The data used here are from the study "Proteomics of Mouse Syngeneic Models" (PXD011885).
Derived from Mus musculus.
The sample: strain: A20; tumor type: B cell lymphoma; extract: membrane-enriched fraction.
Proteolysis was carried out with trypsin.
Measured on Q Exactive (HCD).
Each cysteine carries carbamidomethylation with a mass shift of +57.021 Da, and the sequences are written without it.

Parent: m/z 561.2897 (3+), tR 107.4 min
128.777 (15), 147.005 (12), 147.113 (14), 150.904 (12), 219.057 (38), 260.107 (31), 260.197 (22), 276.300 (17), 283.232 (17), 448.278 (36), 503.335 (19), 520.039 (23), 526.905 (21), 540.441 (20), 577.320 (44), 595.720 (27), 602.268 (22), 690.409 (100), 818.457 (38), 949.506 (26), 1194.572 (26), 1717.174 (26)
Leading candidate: QYQEALMQLESTLK
Conf.: confident
Modifications: none | Elemental formula: C73H120N18O25S | Mass error: +4.7 ppm | Share of listed intensity explained: 51% | Bond coverage: 7 of 13 | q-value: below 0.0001 | From protein: Cytochrome P450 20A1 (Cyp20a1, Q8BKE6) | Organism: Mus musculus | Stretches of unproven order: Q1-L6, S11-T12
Peak annotations: 690.409 = y6+ | 577.320 = y5+ | 818.457 = y7+ | 448.278 = y4+ | 260.107 = MQ internal | 949.506 = y8+ | 260.197 = y2+ | 147.113 = y1+